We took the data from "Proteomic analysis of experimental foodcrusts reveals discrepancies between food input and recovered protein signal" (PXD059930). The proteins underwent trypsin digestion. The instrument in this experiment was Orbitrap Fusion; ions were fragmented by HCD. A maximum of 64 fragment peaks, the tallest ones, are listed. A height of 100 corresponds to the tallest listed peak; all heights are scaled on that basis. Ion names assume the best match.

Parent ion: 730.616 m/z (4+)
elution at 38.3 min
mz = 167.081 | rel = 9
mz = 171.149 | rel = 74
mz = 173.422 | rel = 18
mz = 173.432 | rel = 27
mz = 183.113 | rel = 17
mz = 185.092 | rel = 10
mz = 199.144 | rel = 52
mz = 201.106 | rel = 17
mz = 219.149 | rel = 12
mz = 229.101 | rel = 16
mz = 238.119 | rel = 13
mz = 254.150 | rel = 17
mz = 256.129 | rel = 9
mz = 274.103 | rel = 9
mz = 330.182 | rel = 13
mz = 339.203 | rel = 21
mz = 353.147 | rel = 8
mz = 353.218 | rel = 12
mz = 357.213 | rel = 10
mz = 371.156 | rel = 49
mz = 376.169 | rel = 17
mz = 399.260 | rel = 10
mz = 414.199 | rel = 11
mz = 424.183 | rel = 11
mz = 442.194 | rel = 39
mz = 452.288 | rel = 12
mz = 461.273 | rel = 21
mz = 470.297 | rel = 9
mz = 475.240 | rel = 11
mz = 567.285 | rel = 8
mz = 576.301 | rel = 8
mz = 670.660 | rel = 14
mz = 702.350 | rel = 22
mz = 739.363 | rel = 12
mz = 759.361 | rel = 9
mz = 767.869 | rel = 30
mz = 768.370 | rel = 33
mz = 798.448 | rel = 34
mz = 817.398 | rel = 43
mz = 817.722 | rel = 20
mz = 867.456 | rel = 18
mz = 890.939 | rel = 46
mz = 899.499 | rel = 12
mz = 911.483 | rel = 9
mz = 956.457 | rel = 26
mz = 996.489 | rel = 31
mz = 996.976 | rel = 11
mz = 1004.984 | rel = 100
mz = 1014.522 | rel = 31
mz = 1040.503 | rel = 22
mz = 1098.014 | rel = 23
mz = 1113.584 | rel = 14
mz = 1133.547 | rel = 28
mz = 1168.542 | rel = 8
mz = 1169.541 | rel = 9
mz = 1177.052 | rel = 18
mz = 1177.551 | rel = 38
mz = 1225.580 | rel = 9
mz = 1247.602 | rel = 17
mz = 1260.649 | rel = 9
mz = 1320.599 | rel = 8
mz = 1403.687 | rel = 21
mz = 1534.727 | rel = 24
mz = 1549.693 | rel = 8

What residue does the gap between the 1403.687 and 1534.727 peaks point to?
Taking the difference yields 131.040, in agreement with methionine (M), residue mass 131.040.

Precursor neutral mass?
Neutral mass = 4 × (m/z − 1.00728) = 2918.435 Da.

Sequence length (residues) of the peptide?
The peptide has 27 residues.

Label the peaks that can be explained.
461.273: y4
576.301: y5 +D
739.363: y6 +Y
867.456: y7 +K
567.285: y9++ +HE
1247.602: y10 +N
1403.687: y12 +GV
702.350: y12++
1534.727: y13 +M
767.869: y13++
817.398: y14++ +V
890.939: y15++ +F
956.457: y16++ +M
1004.984: y17++ +P
1040.503: y18++ +A
1098.014: y19++ +D
1177.052: y21++ +SA
1225.580: y22++ +P
199.144: b2 +VV
399.260: b4 +IS
470.297: b5 +A
911.483: b10
759.361: y13-NH3++
1168.542: y21-NH3++
452.288: b5-H2O
171.149: a2
167.081: int. PS-H2O
185.092: int. PS
201.106: int. PM-CO
229.101: int. PM
238.119: int. SAP-H2O
256.129: int. SAP
274.103: int. SAD
371.156: int. PSAD
376.169: int. PMF
442.194: int. PSADA
475.240: int. PMFV
768.370: y13++ isotope
1177.551: y21++ isotope

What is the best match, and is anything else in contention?
VVISAPSADAPMFVMGVNHEKYDNSLK 99%
Another precursor seems to contribute: VTFVDTPGIIENR (2+, m/z 730.89): y7 798.448, y8 899.499, y9 1014.522, y10 1113.584